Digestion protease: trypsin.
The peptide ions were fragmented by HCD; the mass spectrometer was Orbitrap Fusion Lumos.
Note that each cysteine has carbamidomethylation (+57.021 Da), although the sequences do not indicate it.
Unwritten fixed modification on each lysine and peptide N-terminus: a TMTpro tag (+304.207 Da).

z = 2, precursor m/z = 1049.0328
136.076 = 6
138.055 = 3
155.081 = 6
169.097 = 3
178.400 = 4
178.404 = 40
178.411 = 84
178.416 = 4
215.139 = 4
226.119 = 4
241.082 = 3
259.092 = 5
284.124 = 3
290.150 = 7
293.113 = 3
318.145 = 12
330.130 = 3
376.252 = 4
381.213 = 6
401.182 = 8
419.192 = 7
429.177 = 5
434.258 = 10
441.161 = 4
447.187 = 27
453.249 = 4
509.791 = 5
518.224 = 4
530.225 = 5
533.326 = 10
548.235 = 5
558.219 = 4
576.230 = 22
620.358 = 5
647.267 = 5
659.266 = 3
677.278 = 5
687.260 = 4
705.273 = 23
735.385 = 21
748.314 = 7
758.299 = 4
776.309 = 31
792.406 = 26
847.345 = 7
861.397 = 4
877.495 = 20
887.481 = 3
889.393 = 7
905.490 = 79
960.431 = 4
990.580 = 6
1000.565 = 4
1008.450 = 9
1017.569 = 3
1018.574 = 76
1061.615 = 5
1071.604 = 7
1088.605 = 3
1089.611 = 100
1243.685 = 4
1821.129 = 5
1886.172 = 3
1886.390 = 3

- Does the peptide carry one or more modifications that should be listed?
  None to report.

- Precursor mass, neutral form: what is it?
  2096.051 Da, from (m/z − 1.00728) × 2.

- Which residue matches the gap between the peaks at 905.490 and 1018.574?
  The gap amounts to 113.084; the matching residue is leucine or isoleucine (L/I) at residue mass 113.084.

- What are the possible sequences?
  {"EVSDGIIAPGYEEEALT": "99%"}

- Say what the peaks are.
  1089.611 is b8 | 905.490 is b6 | 1018.574 is b7 | 447.187 is int(PGYE) | 792.406 is b5 | 705.273 is int(PGYEEE) | 576.230 is int(PGYEE) | 735.385 is b4 | 877.495 is a6 | 318.145 is int(PGY) | 434.258 is b1 | 533.326 is b2 | 1008.450 is y9 | 1071.604 is b8-H2O | 155.081 is int(PG) | 136.076 is immonium Y | 990.580 is a7 | 620.358 is b3 | 259.092 is int(EE) | 1061.615 is a8 | 215.139 is y2-H2O | 226.119 is int(APG) | 1243.685 is b10 | 1000.565 is b7-H2O | 241.082 is int(EE-H2O) | 330.130 is int(EEA) | 293.113 is int(YE) | 169.097 is int(AP) | 887.481 is b6-H2O